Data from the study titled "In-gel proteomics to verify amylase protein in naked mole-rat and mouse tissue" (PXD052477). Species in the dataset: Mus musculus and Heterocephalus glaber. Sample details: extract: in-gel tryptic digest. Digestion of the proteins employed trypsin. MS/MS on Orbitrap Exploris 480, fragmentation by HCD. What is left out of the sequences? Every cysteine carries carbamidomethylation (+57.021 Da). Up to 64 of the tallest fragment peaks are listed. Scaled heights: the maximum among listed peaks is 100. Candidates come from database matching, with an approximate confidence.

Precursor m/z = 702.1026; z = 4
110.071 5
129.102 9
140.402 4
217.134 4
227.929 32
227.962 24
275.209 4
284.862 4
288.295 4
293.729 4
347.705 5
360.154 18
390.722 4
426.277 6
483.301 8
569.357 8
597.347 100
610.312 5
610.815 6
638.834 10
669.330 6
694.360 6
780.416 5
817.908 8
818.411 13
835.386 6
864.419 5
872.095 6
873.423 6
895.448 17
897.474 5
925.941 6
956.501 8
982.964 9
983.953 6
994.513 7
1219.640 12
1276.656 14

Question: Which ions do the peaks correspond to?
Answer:
* 129.102 = y1-H2O
* 275.209 = y2
* 347.705 = b7^2
* 360.154 = internal PFD
* 390.722 = y6^2
* 426.277 = b4
* 483.301 = b5
* 597.347 = b6
* 610.312 = y10^2
* 610.815 = y10^2 iso1
* 638.834 = y11^2
* 780.416 = y6
* 817.908 = y14^2
* 818.411 = y14^2 iso1
* 873.423 = y15-NH3^2
* 895.448 = y7
* 956.501 = b9
* 982.964 = y17^2
* 994.513 = y8
* 1219.640 = y10
* 1276.656 = y11

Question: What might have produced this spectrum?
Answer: ARVVGNPFDSQTEQGPQVDETQFKK, 99%

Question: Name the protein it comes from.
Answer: aldehyde dehydrogenase (NAD(+)) (Aldh2, G5AKU7, Heterocephalus glaber), residues 349 to 373.

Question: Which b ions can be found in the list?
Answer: b4, b5, b6, b7 and b9.